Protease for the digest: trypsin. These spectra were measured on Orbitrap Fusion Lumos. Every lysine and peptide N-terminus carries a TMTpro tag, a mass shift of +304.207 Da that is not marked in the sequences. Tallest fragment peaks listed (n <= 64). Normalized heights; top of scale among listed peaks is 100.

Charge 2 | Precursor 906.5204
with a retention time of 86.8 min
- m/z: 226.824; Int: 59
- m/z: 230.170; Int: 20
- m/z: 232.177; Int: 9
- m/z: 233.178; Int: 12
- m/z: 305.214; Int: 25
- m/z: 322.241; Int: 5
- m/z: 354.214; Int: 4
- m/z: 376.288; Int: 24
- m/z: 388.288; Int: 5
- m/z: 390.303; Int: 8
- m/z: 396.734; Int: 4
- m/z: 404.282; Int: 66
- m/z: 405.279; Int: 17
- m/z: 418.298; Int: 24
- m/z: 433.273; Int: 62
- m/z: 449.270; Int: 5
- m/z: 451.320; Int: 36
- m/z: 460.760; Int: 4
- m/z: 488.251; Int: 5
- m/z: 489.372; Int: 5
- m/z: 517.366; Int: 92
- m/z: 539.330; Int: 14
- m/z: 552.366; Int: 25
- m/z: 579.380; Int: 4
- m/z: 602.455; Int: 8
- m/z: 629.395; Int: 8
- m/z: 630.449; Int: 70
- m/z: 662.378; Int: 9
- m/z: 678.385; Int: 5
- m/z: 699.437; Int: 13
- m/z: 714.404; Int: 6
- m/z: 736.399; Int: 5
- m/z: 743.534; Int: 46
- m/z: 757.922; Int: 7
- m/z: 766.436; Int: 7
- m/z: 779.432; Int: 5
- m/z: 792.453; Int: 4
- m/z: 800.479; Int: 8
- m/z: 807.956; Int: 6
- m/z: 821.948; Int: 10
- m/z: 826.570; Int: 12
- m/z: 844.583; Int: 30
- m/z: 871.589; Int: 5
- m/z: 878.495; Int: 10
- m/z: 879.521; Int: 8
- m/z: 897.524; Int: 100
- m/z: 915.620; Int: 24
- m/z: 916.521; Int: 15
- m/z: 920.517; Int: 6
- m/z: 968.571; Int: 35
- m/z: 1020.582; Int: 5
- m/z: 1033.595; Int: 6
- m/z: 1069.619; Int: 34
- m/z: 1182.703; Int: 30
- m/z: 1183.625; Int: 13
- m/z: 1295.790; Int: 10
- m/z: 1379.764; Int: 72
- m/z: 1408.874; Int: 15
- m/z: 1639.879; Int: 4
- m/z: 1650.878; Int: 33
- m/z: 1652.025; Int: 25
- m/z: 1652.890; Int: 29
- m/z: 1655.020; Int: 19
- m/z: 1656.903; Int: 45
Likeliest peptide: QPVYQLYTLLNR 90%
PTMs: only the fixed ones | Molecular formula: C78[13C]7H135N19[15N]2O22 | Calculated mass: 1811.0266 Da | Intensity explained: 24% | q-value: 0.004 | Observed mass: 1811.026 Da | Order not shown by the fragments: P2-V3, Y7-R12
Peak labels: 897.524: p-H2O 2+; 1379.764: y11; 433.273: b1; 305.214: tag ion; 405.279: a1; 1183.625: y9; 629.395: b3; 920.517: b5; 1033.595: b6; 488.251: int(PVYQ); 779.432: y6; 1020.582: y8; 792.453: b4
Likely also present: VLILTAPTFTK [z=2] - 451.320: y1; 517.366: b2; 552.366: y2; 630.449: b3; 699.437: y3; 743.534: b4; 800.479: y4; 844.583: b5; 915.620: b6; 968.571: y6; 1069.619: y7; 1182.703: y8; 1295.790: y9; 1408.874: y10